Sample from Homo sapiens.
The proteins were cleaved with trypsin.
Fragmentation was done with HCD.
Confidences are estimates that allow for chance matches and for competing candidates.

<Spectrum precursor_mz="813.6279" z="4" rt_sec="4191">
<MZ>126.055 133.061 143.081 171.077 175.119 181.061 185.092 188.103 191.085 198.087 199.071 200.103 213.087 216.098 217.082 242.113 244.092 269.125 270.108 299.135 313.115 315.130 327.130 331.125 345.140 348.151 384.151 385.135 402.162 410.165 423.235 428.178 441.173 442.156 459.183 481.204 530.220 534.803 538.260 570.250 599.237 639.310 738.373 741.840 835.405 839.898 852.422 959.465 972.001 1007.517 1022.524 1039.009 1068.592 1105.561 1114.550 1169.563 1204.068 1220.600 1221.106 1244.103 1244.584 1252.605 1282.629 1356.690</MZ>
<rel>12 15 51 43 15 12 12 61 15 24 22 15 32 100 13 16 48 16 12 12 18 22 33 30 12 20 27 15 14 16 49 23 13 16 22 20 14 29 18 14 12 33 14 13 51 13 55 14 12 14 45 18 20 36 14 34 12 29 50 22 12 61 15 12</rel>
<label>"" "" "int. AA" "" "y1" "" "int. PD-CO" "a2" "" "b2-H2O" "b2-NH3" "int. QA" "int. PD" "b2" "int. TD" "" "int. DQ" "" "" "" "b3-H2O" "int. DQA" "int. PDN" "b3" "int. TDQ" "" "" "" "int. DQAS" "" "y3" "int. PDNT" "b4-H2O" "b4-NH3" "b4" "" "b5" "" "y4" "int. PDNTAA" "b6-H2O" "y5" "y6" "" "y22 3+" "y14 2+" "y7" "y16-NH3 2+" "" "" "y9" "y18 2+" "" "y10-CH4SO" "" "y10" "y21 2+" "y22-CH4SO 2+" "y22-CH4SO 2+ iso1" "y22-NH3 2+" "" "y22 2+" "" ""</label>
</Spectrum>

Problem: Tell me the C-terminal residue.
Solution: R, that is, arginine.

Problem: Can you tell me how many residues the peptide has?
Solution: Number of residues: 29.

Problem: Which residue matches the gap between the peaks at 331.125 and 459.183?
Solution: Subtraction gives 128.058, which matches the residue mass of glutamine (Q) (128.059).

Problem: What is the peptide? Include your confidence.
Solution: NTDQASMPDNTAAQKVC(+57.02)HLM(+15.99)GINVTDFTR
Probability: 99%
Could also be: none

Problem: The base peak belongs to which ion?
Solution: m/z 216.098 = b2; the first 2 residues (NT), charge 1+.